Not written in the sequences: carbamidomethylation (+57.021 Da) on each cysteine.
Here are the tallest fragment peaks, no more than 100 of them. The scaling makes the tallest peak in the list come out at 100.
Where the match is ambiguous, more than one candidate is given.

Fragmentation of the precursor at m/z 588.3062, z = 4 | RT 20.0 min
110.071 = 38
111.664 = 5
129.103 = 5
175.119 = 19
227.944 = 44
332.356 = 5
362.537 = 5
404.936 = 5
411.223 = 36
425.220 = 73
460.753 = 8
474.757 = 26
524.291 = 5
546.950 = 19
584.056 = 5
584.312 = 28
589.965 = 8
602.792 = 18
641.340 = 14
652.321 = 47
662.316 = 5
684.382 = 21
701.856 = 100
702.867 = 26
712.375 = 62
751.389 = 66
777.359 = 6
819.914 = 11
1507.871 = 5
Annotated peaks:
- 110.071: immonium H
- 175.119: y1
- 425.220: b8++
- 474.757: b9++
- 524.291: b10++
- 546.950: y14+++
- 584.056: prec-NH3++++
- 584.312: b5
- 602.792: y10++
- 641.340: b6
- 652.321: y11++
- 684.382: a7
- 701.856: y12++
- 712.375: b7
- 751.389: y13++
- 819.914: y14++
Leading candidate: RLAQDGAHVVVSSRNQENVDR
P(correct): 0.90
Lower-ranked matches: none
PTMs: none; Formula: C95H160N36O34; Theoretical neutral mass: 2349.1898 Da; Mass error: +2.5 ppm; Backbone bonds with an ion: 8 of 20; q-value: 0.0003; Precursor neutral mass: 2349.196 Da; Stretches of unproven order: R1-D5, S12-D20

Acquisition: Species listed for the study: Mus musculus and Heterocephalus glaber. Sample conditions: extract: in-gel tryptic digest. enzyme=trypsin. Peptides were fragmented with HCD and the spectra were recorded on Orbitrap Exploris 480.